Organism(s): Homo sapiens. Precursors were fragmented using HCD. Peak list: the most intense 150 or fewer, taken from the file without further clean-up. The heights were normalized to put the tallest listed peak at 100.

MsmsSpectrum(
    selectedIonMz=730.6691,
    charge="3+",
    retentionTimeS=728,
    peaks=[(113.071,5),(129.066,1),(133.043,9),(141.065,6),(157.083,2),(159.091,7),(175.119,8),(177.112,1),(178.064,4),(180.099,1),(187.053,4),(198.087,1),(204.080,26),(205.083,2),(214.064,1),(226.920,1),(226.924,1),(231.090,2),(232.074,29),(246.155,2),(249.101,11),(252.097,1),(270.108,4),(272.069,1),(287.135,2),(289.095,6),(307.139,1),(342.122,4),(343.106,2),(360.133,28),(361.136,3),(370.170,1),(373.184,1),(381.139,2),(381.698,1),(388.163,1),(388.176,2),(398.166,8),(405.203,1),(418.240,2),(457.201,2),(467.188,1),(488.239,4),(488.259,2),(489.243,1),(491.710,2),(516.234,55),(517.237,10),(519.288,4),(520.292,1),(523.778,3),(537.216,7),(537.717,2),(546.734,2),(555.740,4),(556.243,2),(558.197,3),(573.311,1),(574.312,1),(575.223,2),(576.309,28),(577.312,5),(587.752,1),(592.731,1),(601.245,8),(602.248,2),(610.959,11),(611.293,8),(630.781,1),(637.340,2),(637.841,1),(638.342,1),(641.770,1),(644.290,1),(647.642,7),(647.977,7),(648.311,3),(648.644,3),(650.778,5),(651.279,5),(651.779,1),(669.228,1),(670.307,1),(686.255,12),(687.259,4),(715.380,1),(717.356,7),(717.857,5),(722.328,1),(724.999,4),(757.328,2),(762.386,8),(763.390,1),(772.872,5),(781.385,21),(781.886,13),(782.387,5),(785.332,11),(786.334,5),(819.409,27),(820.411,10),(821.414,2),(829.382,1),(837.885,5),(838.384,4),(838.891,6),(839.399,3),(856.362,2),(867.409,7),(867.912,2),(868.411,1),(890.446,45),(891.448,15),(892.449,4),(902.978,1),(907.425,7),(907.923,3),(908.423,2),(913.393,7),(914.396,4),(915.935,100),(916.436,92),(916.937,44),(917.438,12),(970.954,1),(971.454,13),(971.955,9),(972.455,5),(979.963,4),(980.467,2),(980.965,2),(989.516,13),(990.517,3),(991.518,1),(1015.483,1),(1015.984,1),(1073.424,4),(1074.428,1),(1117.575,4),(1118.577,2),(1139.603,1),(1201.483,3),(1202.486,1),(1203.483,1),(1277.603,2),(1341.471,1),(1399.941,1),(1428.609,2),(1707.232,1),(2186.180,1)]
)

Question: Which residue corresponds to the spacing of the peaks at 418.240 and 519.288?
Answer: gap=101.048; residue=threonine (T); residue mass=101.048

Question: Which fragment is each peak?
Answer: 175.119: y1 +R, 246.155: y2 +A, 418.240: y4 +TA, 519.288: y5 +T, 576.309: y6 +G, 762.386: y7 +W, 381.698: y7²⁺, 819.409: y8 +G, 890.446: y9 +A, 989.516: y10 +V, 1117.575: y11 +Q, 1277.603: y12 +C(+57.02), 837.885: y16²⁺, 388.176: b3 +RC(+57.02)A, 516.234: b4 +Q, 670.307: b6 +PG, 785.332: b7 +D, 913.393: b8 +Q, 457.201: b8²⁺, 1073.424: b9 +C(+57.02), 537.216: b9²⁺, 1201.483: b10 +Q, 601.245: b10²⁺, 650.778: b11²⁺ +V, 1428.609: b13 +AG, 373.184: y7-NH3²⁺, 592.731: b10-NH3²⁺, 641.770: b11-H2O²⁺, 488.239: a4, 724.999: precursor-NH3³⁺, 270.108: internal PGD, 360.133: internal C(+57.02)AQ, 388.163: internal C(+57.02)QV, 398.166: internal QPGD, 558.197: internal PGDQC(+57.02), 686.255: internal PGDQC(+57.02)Q, 133.043: C(cam) immonium, 159.091: W immonium, 361.136: internal C(+57.02)AQ isotope, 489.243: a4 isotope, 517.237: b4 isotope, 520.292: y5 isotope, 537.717: b9²⁺ isotope, 577.312: y6 isotope, 651.279: b11²⁺ isotope, 651.779: b11²⁺ 2nd isotope, 687.259: internal PGDQC(+57.02)Q isotope, 763.390: y7 isotope, 786.334: b7 isotope, 820.411: y8 isotope, 821.414: y8 2nd isotope, 838.384: y16²⁺ isotope, 838.891: y16²⁺ 2nd isotope, 839.399: y16²⁺ 3rd isotope, 891.448: y9 isotope, 892.449: y9 2nd isotope, 914.396: b8 isotope, 990.517: y10 isotope, 991.518: y10 2nd isotope, 1074.428: b9 isotope, 1118.577: y11 isotope, 1202.486: b10 isotope, 1203.483: b10 2nd isotope

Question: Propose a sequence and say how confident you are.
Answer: RC(+57.02)AQPGDQC(+57.02)QVAGWGTTAAR [99%]